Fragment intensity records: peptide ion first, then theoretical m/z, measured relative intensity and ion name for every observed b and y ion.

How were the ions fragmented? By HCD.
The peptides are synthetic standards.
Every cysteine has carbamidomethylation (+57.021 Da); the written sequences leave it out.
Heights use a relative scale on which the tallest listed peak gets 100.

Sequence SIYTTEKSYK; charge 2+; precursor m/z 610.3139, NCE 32
147.113 14 y_1
201.123 67 b_2
310.176 6 y_2
364.187 11 b_3
378.200 5 y_6^2
397.208 18 y_3
428.724 11 y_7^2
465.234 3 b_4
510.256 75 y_8^2
525.303 18 y_4
566.798 6 y_9^2
654.346 13 y_5
755.393 46 y_6
856.441 67 y_7
910.452 2 b_8
1019.504 100 y_8

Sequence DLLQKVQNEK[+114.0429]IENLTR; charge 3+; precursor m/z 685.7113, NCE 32
175.119 51 y_1
229.118 94 b_2
276.167 14 y_2
342.202 15 b_3
389.251 14 y_3
470.261 17 b_4
503.294 35 y_4
598.356 8 b_5
632.336 93 y_5
697.424 17 b_6
745.420 100 y_6
793.436 36 y_12^2
857.466 34 y_13^2
914.008 37 y_14^2
987.558 27 y_7
1068.568 12 b_9
1116.601 11 y_8
1230.644 12 y_9
1358.702 14 y_10
1457.771 7 y_11

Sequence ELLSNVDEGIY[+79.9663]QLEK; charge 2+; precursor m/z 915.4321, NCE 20
147.113 12 y_1
243.134 22 b_2
276.155 11 y_2
356.218 19 b_3
389.239 9 y_3
443.250 6 b_4
517.298 14 y_4
557.293 5 b_5
656.361 27 b_6
694.311 4 y_11^2
737.827 32 y_12^2
760.328 37 y_5
771.388 13 b_7
794.369 62 y_13^2
900.431 11 b_8
930.433 59 y_7
1059.476 19 y_8
1070.536 9 b_10
1174.503 100 y_9
1273.571 25 y_10
1387.614 27 y_11
1474.646 36 y_12
1683.751 4 b_14

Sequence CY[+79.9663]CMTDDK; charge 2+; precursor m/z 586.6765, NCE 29
147.113 31 y_1
262.140 100 y_2
377.167 40 y_3
404.068 54 b_2
478.214 61 y_4
564.098 62 b_3
609.255 40 y_5
695.139 13 b_4
769.286 95 y_6
911.213 12 b_6
1012.315 34 y_7
1026.240 11 b_7

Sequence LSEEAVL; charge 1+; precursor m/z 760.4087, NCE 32
201.123 51 b_2
231.170 30 y_2
330.166 35 b_3
459.209 68 b_4
530.246 100 b_5
629.314 30 b_6

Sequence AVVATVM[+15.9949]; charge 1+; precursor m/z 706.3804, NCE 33
166.053 100 y_1
171.113 36 b_2
265.122 62 y_2
270.181 66 b_3
341.218 25 b_4
366.169 22 y_3
437.206 17 y_4
442.266 24 b_5
536.275 4 y_5

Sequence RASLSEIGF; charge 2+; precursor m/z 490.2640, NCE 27
166.086 53 y_1
223.108 73 y_2
322.672 1 b_6^2
336.192 8 y_3
379.214 2 b_7^2
407.725 2 b_8^2
428.262 5 b_4
515.294 5 b_5
644.336 100 b_6
757.420 80 b_7
814.442 50 b_8

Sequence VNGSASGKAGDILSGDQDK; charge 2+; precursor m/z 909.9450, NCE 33
147.113 30 y_1
214.119 9 b_2
262.140 30 y_2
271.140 18 b_3
390.198 39 y_3
505.225 11 y_4
562.247 34 y_5
649.279 100 y_6
652.328 11 y_13^2
695.844 32 y_14^2
701.358 16 b_8
762.363 39 y_7
772.395 18 b_9
803.389 45 y_17^2
860.411 57 y_18^2
875.447 50 y_8
944.443 34 b_11
1047.495 75 y_10
1118.532 80 y_11
1170.611 11 b_13
1257.643 14 b_14
1303.649 39 y_13
1390.681 41 y_14

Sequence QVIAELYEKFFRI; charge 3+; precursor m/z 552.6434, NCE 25
228.134 10 b_2
355.721 3 y_5^2
420.242 2 y_6^2
435.271 2 y_3
501.774 7 y_7^2
541.298 1 b_5
558.316 22 y_8^2
582.340 8 y_4
622.837 32 y_9^2
658.356 100 y_10^2
710.435 4 y_5
714.898 68 y_11^2
764.432 5 y_12^2
839.477 3 y_6
1002.541 2 y_7

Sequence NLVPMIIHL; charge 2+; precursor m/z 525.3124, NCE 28
132.102 1 y_1
228.134 51 b_2
269.161 24 y_2
327.203 42 b_3
362.215 14 y_6^2
382.245 9 y_3
411.749 3 y_7^2
495.329 3 y_4
626.369 2 y_5
723.422 100 y_6
822.491 22 y_7

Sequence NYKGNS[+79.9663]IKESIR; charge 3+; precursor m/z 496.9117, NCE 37
136.074 100 Y immonium
175.119 22 y_1
278.114 3 b_2
288.203 3 y_2
316.690 6 y_5^2
373.232 1 y_6^2
375.235 24 y_3
463.230 2 b_4
504.278 56 y_4
577.273 2 b_5
606.311 6 y_10^2
632.373 43 y_5
745.457 10 y_6